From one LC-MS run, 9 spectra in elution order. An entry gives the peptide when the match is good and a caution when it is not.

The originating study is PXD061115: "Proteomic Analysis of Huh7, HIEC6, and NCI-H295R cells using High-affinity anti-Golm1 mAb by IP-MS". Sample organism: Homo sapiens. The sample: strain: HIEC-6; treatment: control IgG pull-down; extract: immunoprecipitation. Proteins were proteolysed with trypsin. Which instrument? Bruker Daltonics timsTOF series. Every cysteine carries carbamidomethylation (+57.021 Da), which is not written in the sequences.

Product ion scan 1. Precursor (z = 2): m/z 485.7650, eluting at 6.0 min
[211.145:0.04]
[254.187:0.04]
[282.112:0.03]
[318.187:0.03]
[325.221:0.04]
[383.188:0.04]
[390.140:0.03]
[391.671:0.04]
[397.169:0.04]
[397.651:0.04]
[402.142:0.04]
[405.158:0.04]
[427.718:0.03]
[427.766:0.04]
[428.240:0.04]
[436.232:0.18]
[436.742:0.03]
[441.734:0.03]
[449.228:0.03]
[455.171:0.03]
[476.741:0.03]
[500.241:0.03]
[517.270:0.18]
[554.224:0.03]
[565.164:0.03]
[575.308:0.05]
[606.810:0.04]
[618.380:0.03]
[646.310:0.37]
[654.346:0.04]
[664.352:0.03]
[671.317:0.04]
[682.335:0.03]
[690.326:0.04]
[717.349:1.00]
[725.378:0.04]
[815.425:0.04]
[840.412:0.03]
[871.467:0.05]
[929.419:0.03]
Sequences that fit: unknown

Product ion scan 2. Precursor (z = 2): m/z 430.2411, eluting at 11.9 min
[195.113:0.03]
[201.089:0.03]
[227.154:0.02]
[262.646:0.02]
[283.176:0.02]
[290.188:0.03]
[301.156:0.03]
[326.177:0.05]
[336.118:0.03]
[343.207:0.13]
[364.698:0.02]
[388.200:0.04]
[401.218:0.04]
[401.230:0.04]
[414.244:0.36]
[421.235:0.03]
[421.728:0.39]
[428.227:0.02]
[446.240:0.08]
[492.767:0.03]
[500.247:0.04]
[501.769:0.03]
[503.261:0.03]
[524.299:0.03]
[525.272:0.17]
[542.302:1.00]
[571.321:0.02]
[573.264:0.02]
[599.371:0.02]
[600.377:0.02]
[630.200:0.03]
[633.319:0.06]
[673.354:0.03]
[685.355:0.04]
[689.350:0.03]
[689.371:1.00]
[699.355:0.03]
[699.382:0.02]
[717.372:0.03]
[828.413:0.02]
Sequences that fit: {"(+42.01)-KFQAPAR": 0.50, "K(+42.01)FQAPAR": 0.35}
Same sequence; the site is what is uncertain.
Source protein: LIM domain and actin-binding protein 1 (LIMA1, Q9UHB6)
Assignments, taking the likeliest candidate: 290.19 a2; 301.16 b2-NH3; 326.18 y3-NH3; 343.21 y3; 414.24 y4; 421.24 precursor-H2O 2+; 421.73 precursor-NH3 2+; 428.23 b3-H2O; 446.24 b3; 500.25 b4-NH3; 525.27 y5-NH3; 542.30 y5; 689.37 y6

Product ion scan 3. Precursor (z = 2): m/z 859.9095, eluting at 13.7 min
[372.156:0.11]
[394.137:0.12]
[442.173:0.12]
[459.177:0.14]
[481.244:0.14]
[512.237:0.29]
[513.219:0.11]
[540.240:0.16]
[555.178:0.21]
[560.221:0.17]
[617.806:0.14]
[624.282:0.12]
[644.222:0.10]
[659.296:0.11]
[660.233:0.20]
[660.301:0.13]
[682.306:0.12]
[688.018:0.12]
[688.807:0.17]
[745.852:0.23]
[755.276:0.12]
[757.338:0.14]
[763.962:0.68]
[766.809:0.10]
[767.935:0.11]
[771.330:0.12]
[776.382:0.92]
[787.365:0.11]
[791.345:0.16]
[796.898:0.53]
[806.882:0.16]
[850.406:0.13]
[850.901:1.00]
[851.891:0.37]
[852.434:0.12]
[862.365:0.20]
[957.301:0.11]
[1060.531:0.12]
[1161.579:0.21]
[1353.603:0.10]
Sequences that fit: no confident match

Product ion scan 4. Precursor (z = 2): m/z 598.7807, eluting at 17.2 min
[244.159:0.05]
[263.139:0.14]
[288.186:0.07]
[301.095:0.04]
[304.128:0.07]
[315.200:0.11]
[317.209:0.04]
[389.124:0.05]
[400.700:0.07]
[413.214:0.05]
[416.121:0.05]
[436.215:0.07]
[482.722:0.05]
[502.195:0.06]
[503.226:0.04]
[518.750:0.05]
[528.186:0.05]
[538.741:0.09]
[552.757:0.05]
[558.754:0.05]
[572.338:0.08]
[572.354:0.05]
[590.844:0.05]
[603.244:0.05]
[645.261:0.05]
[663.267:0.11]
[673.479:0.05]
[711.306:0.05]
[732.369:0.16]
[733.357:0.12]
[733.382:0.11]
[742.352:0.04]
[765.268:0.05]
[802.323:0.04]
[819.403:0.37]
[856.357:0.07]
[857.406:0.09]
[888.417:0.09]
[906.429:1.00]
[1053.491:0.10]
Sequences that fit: {"(+42.01)-TFSSCSAVAPK": 0.85}
Mods: acetylation on the N-terminus; Chemical formula: C51H81N13O18S; Error: -6.2 ppm; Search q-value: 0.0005
Assignments: 263.14 a2; 315.20 y3; 518.75 y10-NH3 2+; 572.34 y6; 732.37 y7; 765.27 b7-H2O; 819.40 y8; 888.42 y9-H2O; 906.43 y9; 1053.49 y10

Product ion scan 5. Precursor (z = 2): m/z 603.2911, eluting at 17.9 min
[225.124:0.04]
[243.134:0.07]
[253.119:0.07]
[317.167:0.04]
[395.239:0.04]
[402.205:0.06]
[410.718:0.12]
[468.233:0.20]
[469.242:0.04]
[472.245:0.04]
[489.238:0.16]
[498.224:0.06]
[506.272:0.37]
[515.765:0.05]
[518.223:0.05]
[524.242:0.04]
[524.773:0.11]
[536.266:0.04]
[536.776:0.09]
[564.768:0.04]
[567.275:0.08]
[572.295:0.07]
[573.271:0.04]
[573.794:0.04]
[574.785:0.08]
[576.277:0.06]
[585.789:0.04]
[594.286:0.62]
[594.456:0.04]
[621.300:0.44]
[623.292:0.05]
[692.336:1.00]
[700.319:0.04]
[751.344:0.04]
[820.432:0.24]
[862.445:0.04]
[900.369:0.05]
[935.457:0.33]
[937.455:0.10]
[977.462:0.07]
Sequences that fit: {"(+42.01)-DLDKADSMIR": 0.85}
Mods: acetylation on the N-terminus; Chemical formula: C49H84N14O19S; Error: -6.7 ppm; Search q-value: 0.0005; Source protein: Plectin (PLEC, Q15149)
Assignments: 243.13 a2; 253.12 b2-H2O; 402.21 y7-NH3 2+; 410.72 y7 2+; 468.23 y8 2+; 506.27 y4; 515.77 y9-H2O 2+; 524.77 y9 2+; 567.28 b5-H2O; 594.29 precursor-H2O 2+; 621.30 y5; 692.34 y6; 700.32 b6; 820.43 y7; 900.37 b8-H2O; 935.46 y8

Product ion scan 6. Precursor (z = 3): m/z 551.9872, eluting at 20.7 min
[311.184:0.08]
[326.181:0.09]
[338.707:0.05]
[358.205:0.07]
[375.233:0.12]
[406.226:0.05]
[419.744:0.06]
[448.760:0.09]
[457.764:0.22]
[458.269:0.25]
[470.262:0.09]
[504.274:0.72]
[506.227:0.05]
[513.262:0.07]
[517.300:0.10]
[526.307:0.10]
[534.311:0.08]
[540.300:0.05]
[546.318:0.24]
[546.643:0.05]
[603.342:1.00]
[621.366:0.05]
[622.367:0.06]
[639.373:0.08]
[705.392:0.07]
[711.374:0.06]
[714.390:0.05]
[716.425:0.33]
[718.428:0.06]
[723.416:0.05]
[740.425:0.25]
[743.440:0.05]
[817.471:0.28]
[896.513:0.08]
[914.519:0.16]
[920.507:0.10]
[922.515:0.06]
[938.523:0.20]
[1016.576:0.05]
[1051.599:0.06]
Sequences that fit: {"KVPQVSTPTLVEVSR(+14.02)": 0.80, "KVPQVSTPTLVE(+14.02)VSR": 0.10}
Same sequence; the site is what is uncertain.
Assignments, taking the likeliest candidate: 311.18 b6-H2O 2+; 358.21 y3-NH3; 375.23 y3; 448.76 y8-H2O 2+; 457.76 y8 2+; 458.27 y8 2+ iso1; 504.27 y4; 513.26 internal PQVST; 517.30 b10-H2O 2+; 526.31 b10 2+; 540.30 internal PTLVE; 603.34 y5; 621.37 b6-H2O; 639.37 b6; 716.43 y6; 740.43 b7; 817.47 y7; 896.51 y8-H2O; 914.52 y8; 920.51 b9-H2O; 938.52 b9; 1051.60 b10

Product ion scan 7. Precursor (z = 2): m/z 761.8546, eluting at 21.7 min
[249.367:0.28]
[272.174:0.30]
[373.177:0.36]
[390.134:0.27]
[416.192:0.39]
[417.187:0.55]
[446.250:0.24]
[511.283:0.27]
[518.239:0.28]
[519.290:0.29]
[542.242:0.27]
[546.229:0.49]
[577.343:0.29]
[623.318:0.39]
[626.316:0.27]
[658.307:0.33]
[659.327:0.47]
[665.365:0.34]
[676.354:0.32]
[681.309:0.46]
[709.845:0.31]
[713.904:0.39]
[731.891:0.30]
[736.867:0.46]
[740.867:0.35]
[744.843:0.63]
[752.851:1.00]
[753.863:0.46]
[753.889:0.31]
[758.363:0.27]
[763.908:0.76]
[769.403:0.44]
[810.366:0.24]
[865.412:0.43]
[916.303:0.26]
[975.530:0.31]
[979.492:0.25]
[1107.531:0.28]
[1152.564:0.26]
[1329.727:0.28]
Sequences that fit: no peptide assigned

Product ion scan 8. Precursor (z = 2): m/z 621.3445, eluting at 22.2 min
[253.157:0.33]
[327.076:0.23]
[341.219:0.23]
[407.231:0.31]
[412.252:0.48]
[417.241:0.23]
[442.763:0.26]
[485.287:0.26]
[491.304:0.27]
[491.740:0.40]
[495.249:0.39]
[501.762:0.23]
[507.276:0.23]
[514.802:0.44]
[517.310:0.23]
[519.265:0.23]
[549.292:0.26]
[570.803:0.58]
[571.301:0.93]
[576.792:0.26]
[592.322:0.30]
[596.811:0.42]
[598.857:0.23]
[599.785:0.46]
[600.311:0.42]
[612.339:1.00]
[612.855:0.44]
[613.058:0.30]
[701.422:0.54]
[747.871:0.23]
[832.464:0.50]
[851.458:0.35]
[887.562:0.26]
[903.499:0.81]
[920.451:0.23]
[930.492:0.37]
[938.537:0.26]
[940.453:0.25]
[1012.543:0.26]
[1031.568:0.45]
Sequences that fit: not identified

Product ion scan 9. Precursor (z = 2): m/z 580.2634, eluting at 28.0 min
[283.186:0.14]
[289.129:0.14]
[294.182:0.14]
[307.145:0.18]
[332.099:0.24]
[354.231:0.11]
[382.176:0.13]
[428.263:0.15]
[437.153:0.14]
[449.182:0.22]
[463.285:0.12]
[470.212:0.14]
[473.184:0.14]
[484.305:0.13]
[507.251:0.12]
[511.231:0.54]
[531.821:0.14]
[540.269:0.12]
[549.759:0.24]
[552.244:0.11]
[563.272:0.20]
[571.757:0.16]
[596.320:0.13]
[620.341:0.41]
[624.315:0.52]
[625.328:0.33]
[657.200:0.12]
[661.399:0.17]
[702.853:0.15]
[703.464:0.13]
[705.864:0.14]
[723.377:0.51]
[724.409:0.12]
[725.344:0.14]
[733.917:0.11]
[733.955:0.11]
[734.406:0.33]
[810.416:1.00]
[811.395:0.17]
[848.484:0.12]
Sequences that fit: {"(+42.01)-CFSVLGFCK": 0.90}
Mods: acetylation on the N-terminus; Chemical formula: C52H78N12O14S2; Error: -6.8 ppm; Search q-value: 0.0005; Source protein: X-ray repair cross-complementing protein 5 (XRCC5, P13010)
Assignments: 307.15 y2; 437.15 b3; 511.23 y4; 571.76 precursor-NH3 2+; 624.32 y5; 723.38 y6; 810.42 y7